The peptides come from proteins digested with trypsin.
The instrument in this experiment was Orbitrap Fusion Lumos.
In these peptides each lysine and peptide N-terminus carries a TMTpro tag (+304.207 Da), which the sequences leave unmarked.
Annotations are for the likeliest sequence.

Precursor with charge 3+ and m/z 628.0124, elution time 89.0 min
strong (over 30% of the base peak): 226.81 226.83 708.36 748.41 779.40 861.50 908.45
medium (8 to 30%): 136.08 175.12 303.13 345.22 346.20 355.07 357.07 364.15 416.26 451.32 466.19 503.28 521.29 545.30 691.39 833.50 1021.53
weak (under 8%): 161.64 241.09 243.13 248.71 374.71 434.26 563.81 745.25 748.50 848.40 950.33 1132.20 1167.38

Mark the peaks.
748.41: b5; 861.50: b6; 908.45: y8; 779.40: y7; 708.36: y6; 416.26: y4; 1021.53: y9; 833.50: a6; 545.30: y5; 364.15: int. EAY; 691.39: b4; 521.29: b2; 136.08: Y immonium; 345.22: y3; 175.12: y1; 503.28: b2-H2O; 434.26: b1; 243.13: int. IE

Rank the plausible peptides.
* Q[+0.9840]SLGGLIEAYEAVAR | 99%

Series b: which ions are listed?
b1, b2, b4, b5 and b6.

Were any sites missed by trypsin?
No missed cleavages.

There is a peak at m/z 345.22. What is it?
The ion y3 accounts for m/z 345.22: the last 3 residues (VAR), charge 1+.